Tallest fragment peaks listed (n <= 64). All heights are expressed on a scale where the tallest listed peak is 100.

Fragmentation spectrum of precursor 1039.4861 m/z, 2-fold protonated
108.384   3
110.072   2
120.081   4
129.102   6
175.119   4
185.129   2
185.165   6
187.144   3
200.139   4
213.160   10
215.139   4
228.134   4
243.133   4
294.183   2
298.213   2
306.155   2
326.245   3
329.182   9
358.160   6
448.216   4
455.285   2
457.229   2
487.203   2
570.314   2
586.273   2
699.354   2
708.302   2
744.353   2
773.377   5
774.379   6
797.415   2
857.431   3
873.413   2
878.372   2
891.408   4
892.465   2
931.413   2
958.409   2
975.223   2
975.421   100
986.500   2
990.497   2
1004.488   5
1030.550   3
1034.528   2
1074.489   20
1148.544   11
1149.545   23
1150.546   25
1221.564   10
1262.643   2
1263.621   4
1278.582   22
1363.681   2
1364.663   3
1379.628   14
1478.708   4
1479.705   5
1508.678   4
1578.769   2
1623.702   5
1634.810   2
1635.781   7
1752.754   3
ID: LVLEDETGFVPCT[-18.0106]PLGCM[+15.9949]R
ID confidence: 80%
Competing matches: -
What each peak is: {"y9": 975.421, "y12": 1278.582, "y10": 1074.489, "y13": 1379.628, "b2": 213.160, "y11": 1221.564, "a2": 185.165, "int(LED)": 358.160, "y15": 1623.702, "b9": 1004.488, "immonium F": 120.081, "y14": 1508.678, "int(LE)": 243.133, "y1": 175.119, "int(LE-28)": 215.139, "b3": 326.245, "b8": 857.431, "y16": 1752.754, "int(LEDE)": 487.203, "b15-18": 1578.769, "b4": 455.285, "y8": 878.372, "b6": 699.354, "b5": 570.314, "b9-18": 986.500, "int(VLED)": 457.229, "y9-17": 958.409, "int(T[-18.0106]PL)": 294.183}

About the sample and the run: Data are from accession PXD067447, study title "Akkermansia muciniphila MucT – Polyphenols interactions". The sample comes from Akkermansia muciniphila ATCC BAA-835. The sample: strain: MucT (ATCC BAA-835); material: cells; medium: basal medium; treatment: vehicle control; time: 21 h. For digestion, trypsin was used. Fragmentation: HCD; instrument: Orbitrap Exploris 480.